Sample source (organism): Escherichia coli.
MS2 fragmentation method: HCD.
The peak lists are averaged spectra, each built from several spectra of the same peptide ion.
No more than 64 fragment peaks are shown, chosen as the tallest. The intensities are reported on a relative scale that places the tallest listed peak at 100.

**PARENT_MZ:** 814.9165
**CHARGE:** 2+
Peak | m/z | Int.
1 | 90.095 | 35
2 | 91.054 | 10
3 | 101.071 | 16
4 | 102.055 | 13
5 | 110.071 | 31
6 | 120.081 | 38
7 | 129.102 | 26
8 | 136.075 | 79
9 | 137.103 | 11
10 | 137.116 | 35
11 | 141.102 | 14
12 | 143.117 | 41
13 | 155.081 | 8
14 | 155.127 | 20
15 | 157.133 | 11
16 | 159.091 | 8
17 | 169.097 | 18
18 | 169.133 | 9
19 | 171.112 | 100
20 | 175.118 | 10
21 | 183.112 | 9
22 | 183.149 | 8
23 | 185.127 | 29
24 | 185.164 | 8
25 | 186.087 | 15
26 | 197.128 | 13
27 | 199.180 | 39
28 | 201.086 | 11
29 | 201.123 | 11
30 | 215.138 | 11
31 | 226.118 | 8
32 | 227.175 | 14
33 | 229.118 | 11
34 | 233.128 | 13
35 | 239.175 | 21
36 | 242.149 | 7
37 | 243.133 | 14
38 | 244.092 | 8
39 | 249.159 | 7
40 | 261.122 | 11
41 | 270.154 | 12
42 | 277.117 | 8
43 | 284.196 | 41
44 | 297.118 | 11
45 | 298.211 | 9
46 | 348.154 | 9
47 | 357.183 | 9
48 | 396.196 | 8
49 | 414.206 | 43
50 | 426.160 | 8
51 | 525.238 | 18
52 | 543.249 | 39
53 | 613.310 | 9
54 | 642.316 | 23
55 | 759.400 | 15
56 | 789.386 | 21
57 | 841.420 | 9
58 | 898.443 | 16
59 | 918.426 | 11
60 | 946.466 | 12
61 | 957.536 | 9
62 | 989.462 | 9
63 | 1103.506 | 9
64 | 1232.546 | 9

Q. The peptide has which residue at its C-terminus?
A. K, lysine.

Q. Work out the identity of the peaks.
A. y1 +K(+8) 155.127, y2 +D 270.154, y3 +S 357.183, y4 +G 414.206, y5 +E 543.249, y6 +V 642.316, y7 +F 789.386, y8 +E 918.426, y9 +A 989.462, y10 +N 1103.506, y11 +E 1232.546, b2 +VA 171.112, b3 +L 284.196, y1-H2O 137.116, y4-H2O 396.196, y5-H2O 525.238, a2 143.117, internal ALI 298.211, internal AEF 348.154, immonium E 102.055, immonium F 120.081

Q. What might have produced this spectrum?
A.
1. VALIENAEFVEGSDK(+8), 0.99

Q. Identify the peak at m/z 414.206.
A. The peak at m/z 414.206 belongs to y4, i.e. the last 4 residues (GSDK), charge 1+.